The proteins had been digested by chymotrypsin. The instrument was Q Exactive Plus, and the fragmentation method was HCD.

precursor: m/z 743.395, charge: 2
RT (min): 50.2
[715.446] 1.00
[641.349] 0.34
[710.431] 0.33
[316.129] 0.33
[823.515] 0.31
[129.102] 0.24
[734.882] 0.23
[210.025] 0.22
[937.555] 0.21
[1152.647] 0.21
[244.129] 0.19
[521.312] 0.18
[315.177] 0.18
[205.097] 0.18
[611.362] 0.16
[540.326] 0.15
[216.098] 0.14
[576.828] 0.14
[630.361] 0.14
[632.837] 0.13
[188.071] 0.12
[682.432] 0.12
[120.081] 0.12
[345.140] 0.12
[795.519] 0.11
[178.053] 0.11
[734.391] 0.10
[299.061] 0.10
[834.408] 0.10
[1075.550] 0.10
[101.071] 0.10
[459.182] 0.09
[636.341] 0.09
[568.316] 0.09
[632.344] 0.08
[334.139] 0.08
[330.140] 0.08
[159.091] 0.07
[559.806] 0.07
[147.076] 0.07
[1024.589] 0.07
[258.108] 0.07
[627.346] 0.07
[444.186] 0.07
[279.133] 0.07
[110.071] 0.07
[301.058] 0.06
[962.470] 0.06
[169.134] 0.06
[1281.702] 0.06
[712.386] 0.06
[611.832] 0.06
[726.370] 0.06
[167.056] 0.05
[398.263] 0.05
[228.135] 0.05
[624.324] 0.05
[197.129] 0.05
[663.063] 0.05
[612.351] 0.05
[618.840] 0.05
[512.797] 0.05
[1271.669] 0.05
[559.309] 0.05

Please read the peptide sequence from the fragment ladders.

The precursor appears at m/z 743.395 with charge 2+; its neutral mass is 1484.775 Da.

From a start of one proton (1.007), the b ions read from the N-terminal end:
b? 315.177: +314.170 = possibly K + W (order not shown)
b? 540.326: +225.149 = possibly K + P (order not shown)
b? 611.362: +71.036 = A
b? 710.431: +99.069 = V
b? 823.515: +113.084 = L/I
b? 937.555: +114.040 = N
b? 1024.589: +87.034 = S
b? 1152.647: +128.058 = Q
b? 1281.702: +129.055 = E
Remainder from the last b ion to MH+ minus water: 186.07 = W

The steps fix {314.170}{225.149}AVLNSQEW, where a mass stands for residues that they leave open. Leu and Ile weigh the same, so both are written L.

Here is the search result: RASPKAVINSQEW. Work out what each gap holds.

314.170: RAS, 314.170 by calculation
225.149: PK, 225.148 by calculation
Its calculated mass is 1484.774 Da, and the precursor gives 1484.775.

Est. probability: 99%
Fragment annotation:
mz,ion
205.097,y1
334.139,y2
315.177,b3
540.326,b5
611.362,b6
710.431,b7
823.515,b8
937.555,b9
1024.589,b10
512.797,b10²⁺
1152.647,b11
576.828,b11²⁺
1281.702,b12
641.349,b12²⁺
316.129,y2-H2O
444.186,y3-H2O
568.316,b11-NH3²⁺
632.344,b12-H2O²⁺
632.837,b12-NH3²⁺
682.432,a7
795.519,a8
734.391,precursor-H2O²⁺
734.882,precursor-NH3²⁺
216.098,int. SQ
228.135,int. IN
258.108,int. QE
330.140,int. NSQ
345.140,int. SQE
459.182,int. NSQE
101.071,imm Q
159.091,imm W